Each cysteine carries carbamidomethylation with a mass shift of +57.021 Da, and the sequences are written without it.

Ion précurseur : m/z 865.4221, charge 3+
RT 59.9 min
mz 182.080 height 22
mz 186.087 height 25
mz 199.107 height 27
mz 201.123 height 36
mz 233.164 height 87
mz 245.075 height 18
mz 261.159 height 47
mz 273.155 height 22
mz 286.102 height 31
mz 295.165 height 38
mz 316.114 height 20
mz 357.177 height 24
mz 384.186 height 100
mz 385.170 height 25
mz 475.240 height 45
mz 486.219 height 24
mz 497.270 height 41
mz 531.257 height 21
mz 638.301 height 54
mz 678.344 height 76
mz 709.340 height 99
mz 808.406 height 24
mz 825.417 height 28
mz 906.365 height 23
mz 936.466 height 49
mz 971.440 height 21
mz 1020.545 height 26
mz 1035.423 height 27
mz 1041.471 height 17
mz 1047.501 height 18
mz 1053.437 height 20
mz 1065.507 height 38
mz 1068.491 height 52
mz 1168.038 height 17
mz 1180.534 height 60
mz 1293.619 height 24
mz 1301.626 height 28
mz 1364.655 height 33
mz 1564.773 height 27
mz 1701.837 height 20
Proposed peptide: IFTSCNAVHSIAIDEAGVAYGWGR
Confidence in the match: confident, 99%
Other contenders: n/a
Mods: only the fixed ones
Elemental formula: C115H172N32O35S
Monoisotopic mass: 2593.2384 Da
Intensity explained: 54%
Bonds covered: 12 of 23
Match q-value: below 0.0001
Source protein: Regulator of chromosome condensation (PHATRDRAFT_50520, B7GED0)
Protein's organism: Phaeodactylum tricornutum
Measured neutral mass: 2593.244 Da
Explained peaks: 475.240 (y4); 638.301 (y5); 709.340 (y6); 808.406 (y7); 936.466 (y9); 1065.507 (y10); 1180.534 (y11); 1293.619 (y12); 1364.655 (y13); 1564.773 (y15); 1701.837 (y16); 261.159 (b2); 1301.626 (b12); 1047.501 (y10-H2O); 233.164 (a2); 186.087 (NA internal); 201.123 (SI internal); 245.075 (DE internal); 316.114 (DEA internal); 357.177 (EAGV internal)

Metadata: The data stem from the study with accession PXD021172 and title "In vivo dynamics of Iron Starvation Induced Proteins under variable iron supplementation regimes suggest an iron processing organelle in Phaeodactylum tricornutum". The sample was prepared from Phaeodactylum tricornutum. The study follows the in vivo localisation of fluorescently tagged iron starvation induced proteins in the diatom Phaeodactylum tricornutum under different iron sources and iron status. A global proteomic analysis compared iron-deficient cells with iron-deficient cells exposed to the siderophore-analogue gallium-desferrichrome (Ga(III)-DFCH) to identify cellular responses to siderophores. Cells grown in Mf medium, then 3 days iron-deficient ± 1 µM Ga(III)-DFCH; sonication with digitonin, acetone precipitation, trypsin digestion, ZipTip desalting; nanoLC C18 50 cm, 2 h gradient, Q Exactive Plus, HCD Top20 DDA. Conditions of this sample: material: cells. Digest: trypsin. Mass spectrometer used: Q Exactive Plus.